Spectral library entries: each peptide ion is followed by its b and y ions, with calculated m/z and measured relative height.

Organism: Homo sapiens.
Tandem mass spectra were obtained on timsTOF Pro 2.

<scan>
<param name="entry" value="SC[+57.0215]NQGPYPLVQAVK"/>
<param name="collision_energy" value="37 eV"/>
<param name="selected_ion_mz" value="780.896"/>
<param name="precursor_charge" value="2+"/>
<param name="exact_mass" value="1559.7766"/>
<x>248.070 317.218 362.113 445.277 490.171 544.345 547.193 754.482 807.309 1014.598 1071.620 1116.514 1199.678</x>
<h>6879 6596 4326 5175 6454 3972 6098 7729 4892 6381 9999 3545 3972</h>
<ann>"b(2)+" "y(3)+" "b(3)+" "y(4)+" "b(4)+" "y(5)+" "b(5)+" "y(7)+" "b(7)+" "y(9)+" "y(10)+" "b(10)+" "y(11)+"</ann>
</scan>

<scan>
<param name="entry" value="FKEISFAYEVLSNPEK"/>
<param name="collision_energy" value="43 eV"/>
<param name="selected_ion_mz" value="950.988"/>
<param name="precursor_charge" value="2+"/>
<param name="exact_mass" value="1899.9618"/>
<x>373.208 405.213 518.297 687.367 786.436 823.435 915.478 1078.542 1149.579 1214.609 1383.679 1496.763 1625.806 1625.821</x>
<h>7216 8261 7045 9999 4260 5478 6088 6606 782 7651 2261 8261 4174 4348</h>
<ann>"y(3)+" "b(3)+" "b(4)+" "y(6)+" "y(7)+" "b(7)+" "y(8)+" "y(9)+" "y(10)+" "b(10)+" "y(12)+" "y(13)+" "y(14)+" "b(14)+"</ann>
</scan>

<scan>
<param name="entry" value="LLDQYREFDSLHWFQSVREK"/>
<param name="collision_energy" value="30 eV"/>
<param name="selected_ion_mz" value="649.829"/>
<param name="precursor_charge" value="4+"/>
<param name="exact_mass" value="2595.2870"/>
<x>266.166 447.246 470.261 540.285 608.815 618.357 708.873 746.416 766.386 893.484 1079.563</x>
<h>671 5820 5673 7538 6865 671 9999 5971 5746 9926 5000</h>
<ann>"y(4)++" "y(7)++" "b(4)+" "y(8)++" "y(9)++" "y(5)+" "y(11)++" "y(6)+" "y(12)++" "y(7)+" "y(8)+"</ann>
</scan>

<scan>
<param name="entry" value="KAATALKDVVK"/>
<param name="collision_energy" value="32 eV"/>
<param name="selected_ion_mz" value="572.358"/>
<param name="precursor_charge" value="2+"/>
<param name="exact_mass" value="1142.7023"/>
<x>246.181 443.261 460.277 556.345 588.372 684.440 772.493 799.467 873.540 898.536 944.578 997.604 1015.615</x>
<h>5888 7582 7904 8066 8710 9999 5566 5727 6611 3872 5244 7582 8066</h>
<ann>"y(2)+" "b(5)+" "y(4)+" "b(6)+" "y(5)+" "b(7)+" "y(7)+" "b(8)+" "y(8)+" "b(9)+" "y(9)+" "b(10)+" "y(10)+"</ann>
</scan>

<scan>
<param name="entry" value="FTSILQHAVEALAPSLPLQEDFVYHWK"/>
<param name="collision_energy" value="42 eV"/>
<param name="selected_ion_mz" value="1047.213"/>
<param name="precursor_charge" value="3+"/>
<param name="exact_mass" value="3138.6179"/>
<x>249.123 333.192 470.251 599.317 626.293 655.859 691.377 731.362 732.383 879.946 898.478 915.465 994.478 997.547 1197.626 1251.579 1289.658 1310.710 1346.200 1364.663 1381.747 1461.716</x>
<h>5488 3967 3479 8969 5976 5707 7065 9999 5815 489 6469 3315 4238 3369 3803 1631 4782 3261 3205 2500 5595 3423</h>
<ann>"b(2)+" "y(2)+" "y(3)+" "b(11)++" "y(9)++" "b(12)++" "b(13)++" "y(11)++" "y(5)+" "y(14)++" "b(8)+" "y(15)++" "y(7)+" "b(9)+" "b(11)+" "y(9)+" "y(22)++" "b(12)+" "y(23)++" "y(10)+" "b(13)+" "y(11)+"</ann>
</scan>